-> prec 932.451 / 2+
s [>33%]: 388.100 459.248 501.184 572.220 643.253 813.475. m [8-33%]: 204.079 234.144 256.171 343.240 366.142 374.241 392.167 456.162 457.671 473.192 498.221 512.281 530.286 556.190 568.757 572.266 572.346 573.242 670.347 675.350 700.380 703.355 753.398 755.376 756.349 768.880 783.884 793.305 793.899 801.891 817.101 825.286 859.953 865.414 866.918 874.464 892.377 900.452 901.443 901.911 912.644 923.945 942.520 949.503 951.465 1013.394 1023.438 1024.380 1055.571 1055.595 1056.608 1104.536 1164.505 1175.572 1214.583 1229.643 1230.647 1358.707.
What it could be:
  MM[Oxidation]LDQC[Propionamide]LELQLFHR (prob. 75%)
  M[Oxidation]MLDQC[Propionamide]LELQLFHR (prob. 25%)
Too few site-determining ions to place the modification firmly.
Fragment ions, assuming the first: b_3 = 392.17 | y_3 = 459.25 | y_10-H2O++ = 670.35 | y_5 = 700.38 | y_6 = 813.48 | y_13++ = 866.92 | prec-CH4SO++ = 900.45 | prec-NH3++ = 923.95 | y_7 = 942.52 | y_8 = 1055.60 | b_9 = 1164.51 | y_9 = 1229.64

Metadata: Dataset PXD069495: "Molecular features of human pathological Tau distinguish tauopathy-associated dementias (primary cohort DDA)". The specimen is from Homo sapiens. Recorded for this sample: material: cerebral cortex; clinical group: chronic traumatic encephalopathy; extract: sarkosyl-insoluble fraction. Proteolysis was carried out with trypsin. Acquisition was done on timsTOF Pro.